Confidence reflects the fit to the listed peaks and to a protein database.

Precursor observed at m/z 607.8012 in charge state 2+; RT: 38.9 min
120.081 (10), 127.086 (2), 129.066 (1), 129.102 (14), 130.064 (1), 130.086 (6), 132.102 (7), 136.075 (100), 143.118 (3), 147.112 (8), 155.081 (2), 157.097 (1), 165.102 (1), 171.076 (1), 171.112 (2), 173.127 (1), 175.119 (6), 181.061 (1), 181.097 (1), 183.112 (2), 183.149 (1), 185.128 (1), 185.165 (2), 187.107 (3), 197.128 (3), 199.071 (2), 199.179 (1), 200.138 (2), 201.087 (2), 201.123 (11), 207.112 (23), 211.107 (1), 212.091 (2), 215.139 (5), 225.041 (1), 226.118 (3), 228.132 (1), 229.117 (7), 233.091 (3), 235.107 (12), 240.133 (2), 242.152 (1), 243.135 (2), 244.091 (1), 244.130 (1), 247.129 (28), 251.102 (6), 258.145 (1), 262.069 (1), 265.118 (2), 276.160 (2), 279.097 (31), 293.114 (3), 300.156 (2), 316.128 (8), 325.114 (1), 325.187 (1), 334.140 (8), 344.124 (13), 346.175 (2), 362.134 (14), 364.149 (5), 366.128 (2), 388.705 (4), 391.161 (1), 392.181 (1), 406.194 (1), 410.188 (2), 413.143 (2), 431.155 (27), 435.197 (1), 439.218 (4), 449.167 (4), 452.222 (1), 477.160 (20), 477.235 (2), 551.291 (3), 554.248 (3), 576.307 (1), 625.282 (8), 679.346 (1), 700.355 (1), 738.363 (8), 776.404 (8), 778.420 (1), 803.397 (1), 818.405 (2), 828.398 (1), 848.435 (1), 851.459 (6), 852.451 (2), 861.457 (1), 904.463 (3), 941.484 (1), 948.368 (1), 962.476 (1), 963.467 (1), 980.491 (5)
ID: AYEIIADYEK, 99%
Mods: none; Molecular formula: C56H83N11O19; Theoretical neutral mass: 1213.5867 Da; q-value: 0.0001
Matched peaks: 129.10 is y(1)-18; 130.09 is y(1)-17; 136.08 is imm. Y; 147.11 is y(1); 207.11 is a(2); 235.11 is b(2); 258.15 is y(2)-18; 276.16 is y(2); 300.16 is internal-IAD; 364.15 is b(3); 406.19 is internal-YEI; 439.22 is y(3); 477.24 is b(4); 554.25 is y(4); 625.28 is y(5); 738.36 is y(6); 851.46 is y(7); 962.48 is y(8)-18; 963.47 is y(8)-17; 980.49 is y(8)

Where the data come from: The sample derives from Arabidopsis thaliana. Protease: trypsin. These are HCD spectra acquired on Orbitrap Exploris 480.